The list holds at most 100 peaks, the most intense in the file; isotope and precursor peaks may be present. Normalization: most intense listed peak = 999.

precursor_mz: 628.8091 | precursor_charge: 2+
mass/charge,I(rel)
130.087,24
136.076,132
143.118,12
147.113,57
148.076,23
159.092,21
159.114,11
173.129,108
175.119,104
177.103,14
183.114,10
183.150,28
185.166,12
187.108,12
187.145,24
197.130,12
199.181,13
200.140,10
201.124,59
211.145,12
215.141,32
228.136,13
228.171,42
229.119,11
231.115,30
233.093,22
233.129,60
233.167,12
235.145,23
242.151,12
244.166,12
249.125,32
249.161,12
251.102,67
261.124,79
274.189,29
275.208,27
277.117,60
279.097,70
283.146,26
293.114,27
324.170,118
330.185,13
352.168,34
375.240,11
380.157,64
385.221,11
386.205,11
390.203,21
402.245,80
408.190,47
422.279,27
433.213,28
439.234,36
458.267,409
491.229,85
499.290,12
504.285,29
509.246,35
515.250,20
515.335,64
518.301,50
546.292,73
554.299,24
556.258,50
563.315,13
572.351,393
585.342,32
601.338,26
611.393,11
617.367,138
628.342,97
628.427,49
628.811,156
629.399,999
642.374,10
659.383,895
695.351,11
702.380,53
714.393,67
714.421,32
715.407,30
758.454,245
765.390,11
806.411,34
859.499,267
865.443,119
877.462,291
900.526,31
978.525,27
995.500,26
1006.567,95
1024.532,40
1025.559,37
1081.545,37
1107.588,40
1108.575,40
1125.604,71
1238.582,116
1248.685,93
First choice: (fo)-FGFYEYFKK [0.90]
Calculated mass: 1255.5914 Da
Mass error: +9.8 ppm
Explained intensity: 15%
Bonds covered: 8 of 8
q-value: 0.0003
From protein: Mitochondrial phosphate carrier protein 3, mitochondrial (MPT3, Q9FMU6)
Location: 151-159
Taxon: Arabidopsis thaliana
Measured neutral mass: 1255.604 Da
Order not shown by the fragments: none
Ion assignments: y(1)-NH3 130.087, immonium Y 136.076, y(1) 147.113, a(1) 148.076, b(2) 233.093, y(2) 275.208, a(3) 352.168, b(3) 380.157, y(3) 422.279, y(6)++ 439.234, y(4) 585.342, p++ 628.811, y(5) 714.393, y(6) 877.462, y(7) 1024.532, y(8) 1081.545

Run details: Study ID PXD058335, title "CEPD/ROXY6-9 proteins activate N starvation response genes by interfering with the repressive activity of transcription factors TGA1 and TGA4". Species sampled: Arabidopsis thaliana. Experimental condition: strain: Col-0; material: root; treatment: biotin 150 µM, 1 h; extract: streptavidin pull-down of biotinylated proteins. The peptides result from digestion with trypsin. Measured on Q Exactive HF. Fragment m/z values are singly charged equivalents where a charge could be assigned, and as recorded otherwise.